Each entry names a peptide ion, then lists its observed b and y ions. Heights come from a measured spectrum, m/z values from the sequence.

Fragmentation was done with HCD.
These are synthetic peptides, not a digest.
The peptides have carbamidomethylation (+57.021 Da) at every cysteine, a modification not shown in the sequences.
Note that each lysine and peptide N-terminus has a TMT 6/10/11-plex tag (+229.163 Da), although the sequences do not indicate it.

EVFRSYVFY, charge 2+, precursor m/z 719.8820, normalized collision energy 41
1) [182.0812,19%] y(1)
2) [329.1496,32%] y(2)
3) [359.2128,68%] b(1)
4) [381.2290,49%] b(4)^2+
5) [424.7450,28%] b(5)^2+
6) [458.2812,100%] b(2)
7) [491.2451,4%] y(7)^2+
8) [506.2767,38%] b(6)^2+
9) [555.8109,17%] b(7)^2+
10) [605.3496,64%] b(3)
11) [629.3451,9%] b(8)^2+
12) [761.4507,6%] b(4)
13) [834.4145,8%] y(6)
14) [848.4828,9%] b(5)
15) [981.4828,17%] y(7)
16) [1011.5461,19%] b(6)
17) [1080.5513,49%] y(8)
18) [1110.6145,8%] b(7)

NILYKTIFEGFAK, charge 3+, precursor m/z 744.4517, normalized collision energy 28
1) [344.2131,8%] b(1)
2) [376.2757,14%] y(1)
3) [447.3128,16%] y(2)
4) [457.2972,9%] b(2)
5) [545.8549,14%] b(5)^2+
6) [570.3813,8%] b(3)
7) [594.3813,8%] y(3)
8) [596.3787,17%] b(6)^2+
9) [651.4027,37%] y(4)
10) [652.9208,100%] b(7)^2+
11) [726.4550,46%] b(8)^2+
12) [749.9553,8%] y(9)^2+
13) [780.4453,18%] y(5)
14) [790.9763,64%] b(9)^2+
15) [819.4870,15%] b(10)^2+
16) [831.4870,15%] y(10)^2+
17) [888.0290,15%] y(11)^2+
18) [893.0212,17%] b(11)^2+
19) [927.5137,38%] y(6)
20) [928.5397,24%] b(12)^2+
21) [944.5710,10%] y(12)^2+
22) [1141.6455,5%] y(8)

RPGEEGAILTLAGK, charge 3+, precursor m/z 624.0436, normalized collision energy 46
1) [335.1977,7%] b(4)^2+
2) [376.2757,89%] y(1)
3) [386.2713,28%] b(1)
4) [399.7190,18%] b(5)^2+
5) [428.2297,49%] b(6)^2+
6) [433.2972,80%] y(2)
7) [463.7483,73%] b(7)^2+
8) [504.3343,100%] y(3)
9) [520.2903,28%] b(8)^2+
10) [576.8323,11%] b(9)^2+
11) [617.4184,26%] y(4)
12) [669.3881,10%] b(4)
13) [694.4033,5%] y(12)^2+
14) [718.4661,23%] y(5)
15) [798.4307,14%] b(5)
16) [831.5501,6%] y(6)
17) [855.4522,29%] b(6)
18) [926.4893,49%] b(7)
19) [1039.5734,16%] b(8)

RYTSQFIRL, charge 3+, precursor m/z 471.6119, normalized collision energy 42
1) [132.1019,6%] y(1)
2) [193.6393,28%] b(1)^2+
3) [274.6814,2%] y(4)^2+
4) [288.2030,38%] y(2)
5) [325.6948,4%] b(3)^2+
6) [386.2713,7%] b(1)
7) [401.2871,20%] y(3)
8) [432.7505,5%] y(7)^2+
9) [433.2401,100%] b(5)^2+
10) [506.7743,34%] b(6)^2+
11) [548.3555,28%] y(4)
12) [563.3163,23%] b(7)^2+
13) [676.4141,9%] y(5)
14) [737.4144,5%] b(4)
15) [763.4461,10%] y(6)
16) [864.4938,4%] y(7)
17) [865.4730,13%] b(5)
18) [1012.5413,4%] b(6)
19) [1027.5571,3%] y(8)

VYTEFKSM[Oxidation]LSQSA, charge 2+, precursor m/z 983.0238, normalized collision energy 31
1) [305.1456,8%] y(3)
2) [329.2386,100%] b(1)
3) [492.3019,34%] b(2)
4) [593.3496,16%] b(3)
5) [613.8629,26%] b(6)^2+
6) [657.3789,18%] b(7)^2+
7) [722.3922,41%] b(4)
8) [730.8966,29%] b(8)^2+
9) [787.4387,43%] b(9)^2+
10) [830.9547,30%] b(10)^2+
11) [869.4606,17%] b(5)
12) [894.9839,55%] b(11)^2+
13) [938.4999,34%] b(12)^2+
14) [1096.5870,7%] y(8)
15) [1226.7185,11%] b(6)
16) [1243.6554,6%] y(9)
17) [1473.7456,9%] y(11)
18) [1636.8090,12%] y(12)

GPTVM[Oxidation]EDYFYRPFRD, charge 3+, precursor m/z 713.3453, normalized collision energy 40
1) [134.0448,2%] y(1)
2) [267.6372,1%] y(4)^2+
3) [287.1917,33%] b(1)
4) [290.1459,6%] y(2)
5) [345.6877,3%] y(5)^2+
6) [384.2444,2%] b(2)
7) [437.2143,3%] y(3)
8) [485.2921,58%] b(3)
9) [500.7536,5%] y(7)^2+
10) [534.2671,56%] y(4)
11) [582.2853,100%] y(8)^2+
12) [584.3605,61%] b(4)
13) [639.7988,14%] y(9)^2+
14) [690.3682,1%] y(5)
15) [704.3200,5%] y(10)^2+
16) [731.3959,2%] b(5)
17) [853.4315,2%] y(6)
18) [975.4655,4%] b(7)
19) [1163.5632,3%] y(8)
20) [1448.6605,1%] b(10)

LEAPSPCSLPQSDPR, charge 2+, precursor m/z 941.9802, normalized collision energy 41
1) [175.1190,30%] y(1)
2) [272.1717,100%] y(2)
3) [343.2543,17%] b(1)
4) [472.2969,36%] b(2)
5) [543.3340,14%] b(3)
6) [640.3867,2%] b(4)
7) [699.3420,2%] y(6)
8) [727.4188,8%] b(5)
9) [984.5022,2%] b(7)
10) [1071.5342,3%] b(8)
11) [1340.6263,2%] y(12)

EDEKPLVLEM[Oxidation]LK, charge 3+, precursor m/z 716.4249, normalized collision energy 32
1) [359.2128,7%] b(1)
2) [376.2757,34%] y(1)
3) [474.2397,38%] b(2)
4) [480.7737,45%] b(4)^2+
5) [489.3598,21%] y(2)
6) [529.3001,7%] b(5)^2+
7) [585.8422,67%] b(6)^2+
8) [594.3672,2%] y(8)^2+
9) [603.2823,15%] b(3)
10) [635.3764,100%] b(7)^2+
11) [636.3952,15%] y(3)
12) [691.9184,64%] b(8)^2+
13) [756.4397,61%] b(9)^2+
14) [765.4378,17%] y(4)
15) [772.9962,8%] y(9)^2+
16) [829.9574,12%] b(10)^2+
17) [837.5175,18%] y(10)^2+
18) [878.5219,21%] y(5)
19) [886.4995,9%] b(11)^2+
20) [895.0309,4%] y(11)^2+
21) [960.5402,8%] b(4)
22) [977.5903,6%] y(6)
23) [1170.6770,3%] b(6)
24) [1187.7271,8%] y(8)
25) [1269.7455,5%] b(7)
26) [1382.8296,2%] b(8)
27) [1511.8722,3%] b(9)

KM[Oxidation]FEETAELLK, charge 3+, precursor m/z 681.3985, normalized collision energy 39
1) [245.1835,2%] y(2)^2+
2) [294.2177,15%] b(1)^2+
3) [367.7354,6%] b(2)^2+
4) [376.2757,100%] y(1)
5) [441.2696,3%] b(3)^2+
6) [489.3598,81%] y(2)
7) [505.7909,9%] b(4)^2+
8) [570.3122,17%] b(5)^2+
9) [587.4281,10%] b(1)
10) [602.4438,45%] y(3)
11) [620.8361,15%] b(6)^2+
12) [656.3546,10%] b(7)^2+
13) [720.8759,22%] b(8)^2+
14) [731.4865,29%] y(4)
15) [777.4179,6%] b(9)^2+
16) [802.5236,24%] y(5)
17) [881.5319,1%] b(3)
18) [903.5712,17%] y(6)
19) [1032.6139,7%] y(7)
20) [1161.6565,4%] y(8)
21) [1308.7249,2%] y(9)
22) [1666.9126,3%] b(10)

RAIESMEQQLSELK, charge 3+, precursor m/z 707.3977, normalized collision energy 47
1) [193.6393,9%] b(1)^2+
2) [229.1579,7%] b(2)^2+
3) [285.6999,4%] b(3)^2+
4) [350.2212,35%] b(4)^2+
5) [376.2757,100%] y(1)
6) [386.2713,20%] b(1)
7) [393.7372,43%] b(5)^2+
8) [457.3084,7%] b(2)
9) [459.2574,19%] b(6)^2+
10) [489.3598,55%] y(2)
11) [523.7787,38%] b(7)^2+
12) [570.3925,6%] b(3)
13) [587.8080,24%] b(8)^2+
14) [618.4024,16%] y(3)
15) [651.8373,4%] b(9)^2+
16) [699.4351,18%] b(4)
17) [705.4344,38%] y(4)
18) [786.4671,13%] b(5)
19) [818.5185,10%] y(5)
20) [917.5076,8%] b(6)
21) [1046.5502,17%] b(7)
22) [1174.6088,6%] b(8)